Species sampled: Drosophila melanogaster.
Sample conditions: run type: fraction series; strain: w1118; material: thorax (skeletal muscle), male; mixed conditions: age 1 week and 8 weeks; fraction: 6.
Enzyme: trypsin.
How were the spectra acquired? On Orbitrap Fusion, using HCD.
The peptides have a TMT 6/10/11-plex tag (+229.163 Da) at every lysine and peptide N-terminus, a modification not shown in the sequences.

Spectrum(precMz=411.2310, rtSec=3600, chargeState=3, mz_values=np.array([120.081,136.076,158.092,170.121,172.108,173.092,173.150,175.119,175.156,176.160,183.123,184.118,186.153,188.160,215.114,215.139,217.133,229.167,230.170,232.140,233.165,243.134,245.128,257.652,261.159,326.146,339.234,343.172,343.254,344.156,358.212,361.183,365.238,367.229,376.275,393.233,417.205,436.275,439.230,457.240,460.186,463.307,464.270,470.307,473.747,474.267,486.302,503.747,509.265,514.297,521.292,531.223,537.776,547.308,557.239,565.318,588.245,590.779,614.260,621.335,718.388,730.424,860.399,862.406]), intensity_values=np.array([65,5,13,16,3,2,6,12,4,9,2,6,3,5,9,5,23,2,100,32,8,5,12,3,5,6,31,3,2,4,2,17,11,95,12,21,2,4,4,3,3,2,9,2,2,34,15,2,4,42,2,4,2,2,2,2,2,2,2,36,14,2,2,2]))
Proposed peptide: HFPFLEGR, 0.99
Elemental formula: C56[13C]4H87N14[15N]O13
Monoisotopic mass: 1230.6712 Da
Mass error: -0.0 ppm
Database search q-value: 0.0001
Protein's organism: Drosophila melanogaster
Measured neutral mass: 1230.671 Da
Residues whose order the peaks leave open: none
Annotated peaks: 120.081 (F immonium), 158.092 (y1-NH3), 175.119 (y1), 184.118 (b1^2), 215.114 (y2-NH3), 215.139 (int LE-CO), 217.133 (int FP-CO), 230.170 (cleaved tag), 232.140 (y2), 233.165 (int FL-CO), 243.134 (int LE), 245.128 (int FP), 257.652 (b2^2), 261.159 (int FL), 339.234 (a1), 343.172 (y3-H2O), 344.156 (y3-NH3), 358.212 (int PFL), 361.183 (y3), 367.229 (b1), 457.240 (y4-NH3), 474.267 (y4), 486.302 (a2), 514.297 (b2), 621.335 (y5), 718.388 (y6)